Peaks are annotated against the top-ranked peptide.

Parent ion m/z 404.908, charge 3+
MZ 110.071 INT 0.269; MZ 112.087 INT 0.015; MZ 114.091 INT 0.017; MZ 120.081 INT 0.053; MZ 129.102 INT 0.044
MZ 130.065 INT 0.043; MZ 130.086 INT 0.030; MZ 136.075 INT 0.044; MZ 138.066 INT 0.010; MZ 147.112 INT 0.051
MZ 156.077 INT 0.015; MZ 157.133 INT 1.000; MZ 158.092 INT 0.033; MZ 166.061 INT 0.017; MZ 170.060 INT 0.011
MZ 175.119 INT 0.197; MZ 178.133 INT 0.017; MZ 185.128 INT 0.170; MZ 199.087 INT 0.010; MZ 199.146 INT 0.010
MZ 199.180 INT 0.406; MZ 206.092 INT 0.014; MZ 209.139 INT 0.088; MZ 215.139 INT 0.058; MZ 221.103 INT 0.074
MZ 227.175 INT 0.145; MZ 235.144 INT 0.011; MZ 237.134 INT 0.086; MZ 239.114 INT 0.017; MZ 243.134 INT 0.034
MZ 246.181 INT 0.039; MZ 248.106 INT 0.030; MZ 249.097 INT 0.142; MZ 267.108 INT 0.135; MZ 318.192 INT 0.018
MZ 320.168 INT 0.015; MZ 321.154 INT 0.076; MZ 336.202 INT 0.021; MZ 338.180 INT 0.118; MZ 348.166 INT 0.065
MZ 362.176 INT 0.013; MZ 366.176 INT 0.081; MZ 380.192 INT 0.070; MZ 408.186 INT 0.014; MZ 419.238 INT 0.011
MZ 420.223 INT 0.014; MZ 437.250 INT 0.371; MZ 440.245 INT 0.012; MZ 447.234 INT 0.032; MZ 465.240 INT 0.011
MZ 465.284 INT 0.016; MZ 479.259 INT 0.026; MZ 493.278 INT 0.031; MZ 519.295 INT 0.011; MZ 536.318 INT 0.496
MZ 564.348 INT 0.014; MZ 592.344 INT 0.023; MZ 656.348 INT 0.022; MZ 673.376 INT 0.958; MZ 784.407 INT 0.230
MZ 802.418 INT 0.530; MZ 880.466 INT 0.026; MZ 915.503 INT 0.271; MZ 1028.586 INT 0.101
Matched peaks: 110.071 [immonium H] | 112.087 [immonium R-NH3] | 136.075 [immonium Y] | 157.133 [a2+] | 158.092 [y1-NH3+] | 175.119 [y1+] | 185.128 [b2+] | 199.146 [int(VV)] | 199.180 [int(IL-CO)] | 209.139 [int(HV-CO)] | 215.139 [int(LE-CO)] | 227.175 [int(IL)] | 237.134 [int(HV)] | 239.114 [int(EH-CO)] | 243.134 [int(LE)] | 249.097 [int(EH-H2O)] | 267.108 [int(EH)] | 320.168 [y2-H2O+] | 321.154 [y2-NH3+] | 336.202 [int(HVV)] | 338.180 [y2+] | 348.166 [int(EHV-H2O)] | 366.176 [int(EHV)] | 380.192 [int(LEH)] | 419.238 [y3-H2O+] | 420.223 [y3-NH3+] | 437.250 [y3+] | 479.259 [int(LEHV)] | 493.278 [int(LLEH)] | 519.295 [y4-NH3+] | 536.318 [y4+] | 656.348 [y5-NH3+] | 673.376 [y5+] | 784.407 [y6-H2O+] | 802.418 [y6+] | 915.503 [y7+] | 1028.586 [y8+]
Top candidate: AILLEHVVYR
Conf.: 99%
Modified residues: none
Molecular formula: C57H93N15O14
Share of listed intensity explained: 91%
Cleavages seen: 8 of 9
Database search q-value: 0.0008
Protein's organism: Spodoptera frugiperda
Neutral mass: 1211.702 Da
Order not fixed by the main ion series: A1-I2

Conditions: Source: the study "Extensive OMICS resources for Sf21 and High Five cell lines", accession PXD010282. The study's record names Spodoptera frugiperda and Trichoplusia ni. Proteins were subjected to digestion with trypsin. These are deconvoluted peaks, so an ion of higher charge, the precursor included, can appear at its 1+ m/z.